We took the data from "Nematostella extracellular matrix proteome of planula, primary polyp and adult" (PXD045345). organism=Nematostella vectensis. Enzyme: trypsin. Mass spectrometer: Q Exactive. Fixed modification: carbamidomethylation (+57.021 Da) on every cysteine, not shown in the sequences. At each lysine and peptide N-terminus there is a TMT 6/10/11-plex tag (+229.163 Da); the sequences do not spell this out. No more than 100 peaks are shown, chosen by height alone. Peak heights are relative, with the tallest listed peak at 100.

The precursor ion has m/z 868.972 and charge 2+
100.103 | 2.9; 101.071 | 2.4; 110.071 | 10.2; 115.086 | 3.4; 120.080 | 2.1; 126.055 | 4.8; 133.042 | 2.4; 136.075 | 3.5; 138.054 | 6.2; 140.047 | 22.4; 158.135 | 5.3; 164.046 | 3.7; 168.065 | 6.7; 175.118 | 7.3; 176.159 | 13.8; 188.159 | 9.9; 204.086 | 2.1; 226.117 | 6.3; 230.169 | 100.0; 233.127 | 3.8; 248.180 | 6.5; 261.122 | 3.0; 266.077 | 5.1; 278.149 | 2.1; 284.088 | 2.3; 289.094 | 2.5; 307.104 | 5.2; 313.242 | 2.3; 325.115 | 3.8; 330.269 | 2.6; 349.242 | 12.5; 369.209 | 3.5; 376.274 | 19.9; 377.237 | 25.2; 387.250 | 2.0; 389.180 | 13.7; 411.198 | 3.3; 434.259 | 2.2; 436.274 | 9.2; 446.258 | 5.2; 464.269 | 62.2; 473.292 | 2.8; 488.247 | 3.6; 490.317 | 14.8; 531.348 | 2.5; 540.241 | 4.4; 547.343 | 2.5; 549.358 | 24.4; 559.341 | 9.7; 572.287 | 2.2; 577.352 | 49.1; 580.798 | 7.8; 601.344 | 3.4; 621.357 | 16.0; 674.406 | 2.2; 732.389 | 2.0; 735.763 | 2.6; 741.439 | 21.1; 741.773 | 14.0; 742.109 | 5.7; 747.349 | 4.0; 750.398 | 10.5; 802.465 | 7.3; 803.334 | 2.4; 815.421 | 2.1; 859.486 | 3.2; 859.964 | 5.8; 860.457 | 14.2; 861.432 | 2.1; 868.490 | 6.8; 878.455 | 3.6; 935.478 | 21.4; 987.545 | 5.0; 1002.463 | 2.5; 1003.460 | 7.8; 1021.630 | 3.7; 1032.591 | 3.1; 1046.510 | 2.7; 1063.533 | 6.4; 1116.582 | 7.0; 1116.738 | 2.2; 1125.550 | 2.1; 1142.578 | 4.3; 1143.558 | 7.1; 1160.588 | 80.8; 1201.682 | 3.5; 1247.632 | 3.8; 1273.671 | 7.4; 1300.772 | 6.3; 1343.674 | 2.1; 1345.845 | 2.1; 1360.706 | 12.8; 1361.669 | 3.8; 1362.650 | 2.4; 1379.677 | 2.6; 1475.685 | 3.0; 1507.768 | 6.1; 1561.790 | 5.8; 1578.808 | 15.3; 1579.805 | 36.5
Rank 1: FSLPQGQEMNK (almost certain, 99%)
Elemental formula: C71[13C]8H127N17[15N]2O22S; Share of listed intensity explained: 63%; Organism: Nematostella vectensis; Measured neutral mass: 1735.929 Da; Order not shown by the fragments: none
Peak assignments: 101.071: imm. Q, 120.080: imm. F, 226.117: int. PQ, 230.169: tag ion, 349.242: a1, 376.274: y1, 377.237: b1, 411.198: int. PQGQ, 436.274: a2, 446.258: b2-H2O, 464.269: b2, 473.292: y2-NH3, 490.317: y2, 540.241: int. PQGQE, 549.358: a3, 559.341: b3-H2O, 572.287: y8-NH3^2+, 577.352: b3, 580.798: y8^2+, 621.357: y3, 674.406: b4, 732.389: y4-H2O, 750.398: y4, 802.465: b5, 859.486: b6, 859.964: precursor-H2O^2+, 860.457: precursor-NH3^2+, 861.432: y5-NH3, 878.455: y5, 935.478: y6, 987.545: b7, 1046.510: y7-NH3, 1063.533: y7, 1116.582: b8, 1142.578: y8-H2O, 1143.558: y8-NH3, 1160.588: y8, 1247.632: b9, 1273.671: y9, 1360.706: y10, 1361.669: b10